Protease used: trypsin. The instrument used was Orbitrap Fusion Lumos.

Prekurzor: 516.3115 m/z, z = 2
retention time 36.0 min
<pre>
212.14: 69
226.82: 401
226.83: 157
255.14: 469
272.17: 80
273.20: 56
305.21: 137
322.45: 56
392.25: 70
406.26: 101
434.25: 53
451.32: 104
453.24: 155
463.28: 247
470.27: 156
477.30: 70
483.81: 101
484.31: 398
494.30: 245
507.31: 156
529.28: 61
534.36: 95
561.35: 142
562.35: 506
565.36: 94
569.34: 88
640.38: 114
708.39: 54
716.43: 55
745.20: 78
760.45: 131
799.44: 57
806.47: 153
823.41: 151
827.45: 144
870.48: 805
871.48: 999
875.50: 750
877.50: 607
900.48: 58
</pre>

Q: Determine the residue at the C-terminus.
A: It is arginine (R).

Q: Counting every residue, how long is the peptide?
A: 7 residues long.

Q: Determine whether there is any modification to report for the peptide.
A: Yes (a TMTpro tag on the N-terminus).

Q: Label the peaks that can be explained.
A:
272.17  y2 +PR
470.27  y4 +PT
569.34  y5 +V
640.38  y6 +A
392.25  b1 +(tmtpro)-S
463.28  b2 +A
562.35  b3 +V
760.45  b5 +PT
255.14  y2-NH3
453.24  y4-NH3
534.36  a3
507.31  precursor-H2O++
305.21  cleaved tag

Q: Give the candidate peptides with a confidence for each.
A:
1) (tmtpro)-SAVPTPR, probability 95%